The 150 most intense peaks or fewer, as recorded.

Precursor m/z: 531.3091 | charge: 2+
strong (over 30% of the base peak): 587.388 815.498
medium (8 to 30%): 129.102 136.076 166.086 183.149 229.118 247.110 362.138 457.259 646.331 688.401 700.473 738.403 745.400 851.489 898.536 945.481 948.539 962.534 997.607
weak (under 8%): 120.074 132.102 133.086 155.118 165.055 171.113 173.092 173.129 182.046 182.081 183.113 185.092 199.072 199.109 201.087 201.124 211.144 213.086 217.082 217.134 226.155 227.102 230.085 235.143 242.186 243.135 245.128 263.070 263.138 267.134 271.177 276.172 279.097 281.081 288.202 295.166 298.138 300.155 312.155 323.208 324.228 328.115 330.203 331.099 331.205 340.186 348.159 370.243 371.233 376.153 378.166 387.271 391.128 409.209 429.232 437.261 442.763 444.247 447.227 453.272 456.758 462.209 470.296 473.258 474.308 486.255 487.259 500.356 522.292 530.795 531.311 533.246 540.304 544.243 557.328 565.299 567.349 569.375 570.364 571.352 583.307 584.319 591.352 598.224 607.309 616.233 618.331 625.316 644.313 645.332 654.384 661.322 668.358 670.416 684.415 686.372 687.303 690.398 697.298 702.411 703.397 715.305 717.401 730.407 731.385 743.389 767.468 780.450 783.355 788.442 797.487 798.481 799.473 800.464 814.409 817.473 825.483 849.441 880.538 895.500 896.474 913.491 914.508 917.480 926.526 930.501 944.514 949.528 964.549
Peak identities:
y1 132.10
y2 288.20
y3 387.27
y4 500.36
y5 587.39
y6 700.47
y7 815.50
y8 962.53
b2 247.11
b3 362.14
b8 930.50
y2-NH3 271.18
y3-NH3 370.24
y5-H2O 569.38
y5-NH3 570.36
y7-H2O 797.49
y7-NH3 798.48
y8-CH4SO 898.54
y8-H2O 944.51
y8-NH3^2 473.26
b2-CH4SO 183.11
b3-CH4SO 298.14
b5-H2O 544.24
b8-NH3 913.49
int(M(ox)DL) 376.15
int(DLSI) 429.23
Possible peptides:
#1 VM(ox)DLSIVRL	firm
Modified residues: oxidation on M2
Molecular formula: C46H84N12O14S
Calculated mass: 1060.5951 Da
Share of listed intensity explained: 38%
Bonds covered: 8 of 8
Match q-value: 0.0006
Source protein: Nuclear factor NF-kappa-B p100 subunit (NFKB2, Q00653)
Species: Homo sapiens
Measured neutral mass: 1060.604 Da
Stretches of unproven order: none
Apparently also in the isolation window: LPLLKSDLY, charge 2, m/z 531.32; its peaks: y1 182.08, b2 211.14, y2 295.17, b3 324.23, y5 625.32, y6 738.40, b7 767.47, y7 851.49, y8 948.54

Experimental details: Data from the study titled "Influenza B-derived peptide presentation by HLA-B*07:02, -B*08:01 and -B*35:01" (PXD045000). The sample comes from Homo sapiens. The sample: strain: C1R.B*35:01; material: B-lymphoblastoid cells; genotype: transfected with HLA-B*35:01; treatment: uninfected; extract: HLA class I peptides immunopurified with W6/32 antibody; fraction: pool 5. The peptides went into the measurement without being digested by a protease. Mass spectrometer used: Q Exactive.